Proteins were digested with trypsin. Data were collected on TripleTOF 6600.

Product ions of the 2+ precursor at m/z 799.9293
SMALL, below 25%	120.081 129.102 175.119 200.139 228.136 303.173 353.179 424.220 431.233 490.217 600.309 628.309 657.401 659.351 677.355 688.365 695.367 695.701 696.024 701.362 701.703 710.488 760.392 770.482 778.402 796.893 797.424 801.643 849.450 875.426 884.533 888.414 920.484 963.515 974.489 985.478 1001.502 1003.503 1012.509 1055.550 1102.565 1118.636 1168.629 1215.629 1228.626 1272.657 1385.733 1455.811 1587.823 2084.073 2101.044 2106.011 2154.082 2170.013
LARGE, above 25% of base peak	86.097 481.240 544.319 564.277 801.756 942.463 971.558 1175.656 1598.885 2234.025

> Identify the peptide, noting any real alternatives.
[Gln->pyro-Glu]-QLAGAGFSNLLLQQR (90%)

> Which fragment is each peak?
  175.119 y1
  303.173 y2
  431.233 y3
  544.319 y4
  657.401 y5
  770.482 y6
  884.533 y7
  971.558 y8
  1118.636 y9
  1175.656 y10
  353.179 b4
  424.220 b5
  481.240 b6
  628.309 b7
  942.463 b10
  1055.550 b11
  1168.629 b12
  600.309 a7
  86.097 imm. L/I
  120.081 imm. F

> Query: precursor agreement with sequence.
Compared with the calculated m/z (799.9361), the error amounts to -8.5 ppm.